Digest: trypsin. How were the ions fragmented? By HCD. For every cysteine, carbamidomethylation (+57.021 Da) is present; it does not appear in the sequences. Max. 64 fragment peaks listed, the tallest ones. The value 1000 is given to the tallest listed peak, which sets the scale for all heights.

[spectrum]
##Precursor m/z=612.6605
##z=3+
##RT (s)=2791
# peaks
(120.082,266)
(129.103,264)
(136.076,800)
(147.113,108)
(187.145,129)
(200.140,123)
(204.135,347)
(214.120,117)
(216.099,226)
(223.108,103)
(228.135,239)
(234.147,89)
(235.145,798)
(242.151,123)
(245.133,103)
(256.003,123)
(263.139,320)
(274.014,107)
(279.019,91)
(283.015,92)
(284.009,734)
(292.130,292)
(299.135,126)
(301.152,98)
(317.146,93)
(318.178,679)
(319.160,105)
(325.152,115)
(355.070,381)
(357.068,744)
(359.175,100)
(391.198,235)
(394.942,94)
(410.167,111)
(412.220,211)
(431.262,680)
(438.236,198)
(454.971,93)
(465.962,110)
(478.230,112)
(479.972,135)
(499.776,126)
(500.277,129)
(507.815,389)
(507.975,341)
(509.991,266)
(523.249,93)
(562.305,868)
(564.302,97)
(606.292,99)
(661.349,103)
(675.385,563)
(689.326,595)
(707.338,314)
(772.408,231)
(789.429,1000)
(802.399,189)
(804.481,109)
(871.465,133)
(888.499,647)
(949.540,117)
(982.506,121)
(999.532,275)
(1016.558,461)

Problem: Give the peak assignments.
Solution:
| m/z | ion |
|---|---|
| 147.113 | y1 |
| 204.135 | y2 |
| 318.178 | y3 |
| 431.262 | y4 |
| 562.305 | y5 |
| 675.385 | y6 |
| 789.429 | y7 |
| 888.499 | y8 |
| 1016.558 | y9 |
| 263.139 | b2 |
| 391.198 | b3 |
| 478.230 | b4 |
| 606.292 | b5 |
| 707.338 | b6 |
| 129.103 | y1-H2O |
| 301.152 | y3-NH3 |
| 772.408 | y7-NH3 |
| 871.465 | y8-NH3 |
| 999.532 | y9-NH3 |
| 689.326 | b6-H2O |
| 235.145 | a2 |
| 200.140 | internal-QV-CO |
| 214.120 | internal-VN |
| 216.099 | internal-QS |
| 228.135 | internal-QV |
| 242.151 | internal-IQ |
| 245.133 | internal-LM |
| 292.130 | internal-YQ |
| 299.135 | internal-SQT-H2O |
| 317.146 | internal-SQT |
| 359.175 | internal-NLM |
| 136.076 | imm. Y |

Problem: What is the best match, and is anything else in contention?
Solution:
- VYQSQTIQVNLMLNGK, 0.99

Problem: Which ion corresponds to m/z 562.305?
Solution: The peak at m/z 562.305 comes from y5, that is, the last 5 residues (MLNGK), charge 1+.

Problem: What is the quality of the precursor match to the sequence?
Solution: From the calculated m/z, 612.6610, an error of -0.8 ppm follows.